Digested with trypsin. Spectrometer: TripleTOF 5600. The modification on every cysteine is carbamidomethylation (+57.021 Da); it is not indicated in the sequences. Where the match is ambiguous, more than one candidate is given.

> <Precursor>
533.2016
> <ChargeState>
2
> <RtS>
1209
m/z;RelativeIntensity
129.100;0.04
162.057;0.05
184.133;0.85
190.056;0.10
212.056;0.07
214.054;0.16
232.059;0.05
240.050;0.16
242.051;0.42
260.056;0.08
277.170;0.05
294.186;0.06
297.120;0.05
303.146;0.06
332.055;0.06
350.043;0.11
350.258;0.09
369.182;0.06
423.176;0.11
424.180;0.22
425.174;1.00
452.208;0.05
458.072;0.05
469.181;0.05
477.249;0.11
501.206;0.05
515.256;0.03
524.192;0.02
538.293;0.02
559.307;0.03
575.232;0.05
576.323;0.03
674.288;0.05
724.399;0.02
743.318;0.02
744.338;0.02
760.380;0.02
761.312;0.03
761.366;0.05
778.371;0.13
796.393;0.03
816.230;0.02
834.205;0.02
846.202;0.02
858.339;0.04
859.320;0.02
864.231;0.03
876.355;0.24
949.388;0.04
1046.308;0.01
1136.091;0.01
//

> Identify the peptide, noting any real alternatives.
[Acetyl]-M[Oxidation]DSVNS[Phospho]FK
Confidence in the match: 99%
Could also be: nothing close

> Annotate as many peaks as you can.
{"162.057": "a1", "190.056": "b1", "294.186": "y2", "477.249": "y4-H3PO4", "501.206": "p-CH4SO^2+", "524.192": "p-H2O^2+", "575.232": "y4", "576.323": "y5-H3PO4", "674.288": "y5", "743.318": "y6-H2O", "761.312": "y6", "778.371": "y7-H3PO4", "858.339": "y7-H2O", "859.320": "y7-NH3", "876.355": "y7"}

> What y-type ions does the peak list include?
y2, y4, y5, y6 and y7.

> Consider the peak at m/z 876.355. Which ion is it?
Assignment for m/z 876.355: y7, i.e. the last 7 residues (DSVNSFK), charge 1+.